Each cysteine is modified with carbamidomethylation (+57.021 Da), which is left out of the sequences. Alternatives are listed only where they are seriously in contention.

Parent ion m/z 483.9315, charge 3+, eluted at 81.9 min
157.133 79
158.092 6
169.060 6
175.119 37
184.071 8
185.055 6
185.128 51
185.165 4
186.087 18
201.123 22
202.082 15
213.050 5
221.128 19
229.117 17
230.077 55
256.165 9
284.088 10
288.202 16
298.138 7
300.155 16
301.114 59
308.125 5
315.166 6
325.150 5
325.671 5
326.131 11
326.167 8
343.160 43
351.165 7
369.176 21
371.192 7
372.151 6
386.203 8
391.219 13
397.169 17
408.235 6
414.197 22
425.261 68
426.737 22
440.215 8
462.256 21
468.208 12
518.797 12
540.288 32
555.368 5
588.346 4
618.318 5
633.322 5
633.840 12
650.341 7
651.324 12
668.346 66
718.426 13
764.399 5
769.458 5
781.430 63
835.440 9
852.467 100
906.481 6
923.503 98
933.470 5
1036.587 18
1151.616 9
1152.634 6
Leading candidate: IANDLAALQDHIR
Confidence: almost certain, 99%
Could also be: none found
Formula: C62H104N20O20
Matched intensity: 84%
Backbone bonds with an ion: 11 of 12
From protein: Threonine synthase (thrC, Q5LNY2)
Position in protein: 446-458
Precursor neutral mass: 1448.773 Da
Explained peaks:
a2: 157.133
y1-17: 158.092
y1: 175.119
b2: 185.128
int(AN): 186.087
int(DL-28): 201.123
int(ND-28): 202.082
int(DL): 229.117
int(ND): 230.077
int(LAA): 256.165
y2: 288.202
int(DLA): 300.155
int(AND): 301.114
y5-18^2: 325.671
y5-17^2: 326.167
int(NDL): 343.160
int(DLAA): 371.192
a4: 386.203
y6^2: 391.219
b4-17: 397.169
y3-17: 408.235
b4: 414.197
y3: 425.261
y7^2: 426.737
y8^2: 462.256
y9^2: 518.797
y4: 540.288
y5-18: 650.341
y5-17: 651.324
y5: 668.346
y6-17: 764.399
y6: 781.430
y7-17: 835.440
y7: 852.467
y8-17: 906.481
y8: 923.503
y9: 1036.587
y10: 1151.616

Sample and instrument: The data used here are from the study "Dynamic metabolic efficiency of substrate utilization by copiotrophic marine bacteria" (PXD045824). Species in the dataset: Alteromonas macleodii and Ruegeria pomeroyi DSS-3. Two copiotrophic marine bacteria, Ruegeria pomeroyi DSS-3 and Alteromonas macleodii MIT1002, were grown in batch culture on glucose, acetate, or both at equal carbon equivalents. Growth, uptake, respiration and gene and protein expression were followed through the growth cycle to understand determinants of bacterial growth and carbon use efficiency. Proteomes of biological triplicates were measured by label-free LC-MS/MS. Recorded for this sample: strain: DSS-3; material: cells; medium: acetate. Proteins were cut into peptides with trypsin. Instrument of acquisition: Orbitrap Fusion.